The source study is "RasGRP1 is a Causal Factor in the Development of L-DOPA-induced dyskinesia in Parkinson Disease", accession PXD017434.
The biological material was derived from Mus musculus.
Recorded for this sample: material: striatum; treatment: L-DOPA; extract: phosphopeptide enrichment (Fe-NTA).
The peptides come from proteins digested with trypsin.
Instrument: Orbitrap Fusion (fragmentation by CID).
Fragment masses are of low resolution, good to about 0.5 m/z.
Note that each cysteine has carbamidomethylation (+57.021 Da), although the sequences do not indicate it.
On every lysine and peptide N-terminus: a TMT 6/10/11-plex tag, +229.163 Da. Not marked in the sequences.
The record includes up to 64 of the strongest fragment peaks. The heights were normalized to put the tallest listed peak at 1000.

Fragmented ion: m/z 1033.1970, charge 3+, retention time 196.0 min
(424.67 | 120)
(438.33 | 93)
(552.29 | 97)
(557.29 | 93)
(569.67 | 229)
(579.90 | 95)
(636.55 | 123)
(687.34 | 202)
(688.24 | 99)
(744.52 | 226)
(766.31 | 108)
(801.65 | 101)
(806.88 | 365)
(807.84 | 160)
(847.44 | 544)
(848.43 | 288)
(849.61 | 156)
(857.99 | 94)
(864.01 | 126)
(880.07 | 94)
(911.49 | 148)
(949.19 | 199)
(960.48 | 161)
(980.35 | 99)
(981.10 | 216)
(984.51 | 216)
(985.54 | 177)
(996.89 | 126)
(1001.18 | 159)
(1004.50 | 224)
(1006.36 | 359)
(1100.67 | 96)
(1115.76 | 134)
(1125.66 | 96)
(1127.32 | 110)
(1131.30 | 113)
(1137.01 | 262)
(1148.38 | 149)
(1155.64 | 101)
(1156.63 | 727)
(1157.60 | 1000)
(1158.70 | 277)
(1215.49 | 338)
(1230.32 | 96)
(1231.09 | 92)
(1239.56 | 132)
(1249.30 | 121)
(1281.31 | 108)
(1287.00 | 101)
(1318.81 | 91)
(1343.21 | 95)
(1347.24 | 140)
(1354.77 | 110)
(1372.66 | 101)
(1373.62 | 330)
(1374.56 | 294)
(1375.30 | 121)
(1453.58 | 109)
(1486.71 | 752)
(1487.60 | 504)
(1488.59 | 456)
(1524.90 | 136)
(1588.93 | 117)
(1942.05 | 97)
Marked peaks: 1486.71 is b12, 1156.63 is y9, 847.44 is y6, 1487.60 is b12 M+1, 806.88 is y14^2, 1373.62 is b11, 1374.56 is b11 M+1, 848.43 is y6 M+1, 687.34 is b11^2 or y11^2, 960.48 is y7, 1354.77 is y11-18, 1372.66 is y11, 1125.66 is b21-98^2, 857.99 is b16-98^2
Peptide call: GS[+79.9663]GSVDETLFALPAASEPVIPSSAEK
Confidence: possible, 40%
Runners-up: GSGS[+79.9663]VDETLFALPAASEPVIPSSAEK (unlikely, 35%); GSGSVDET[+79.9663]LFALPAASEPVIPSSAEK (unlikely, 15%)
The site of the modification is ambiguous.
Protein: Reticulon-4 (Rtn4, Q99P72) | Taxon: Mus musculus | Neutral mass: 3096.569 Da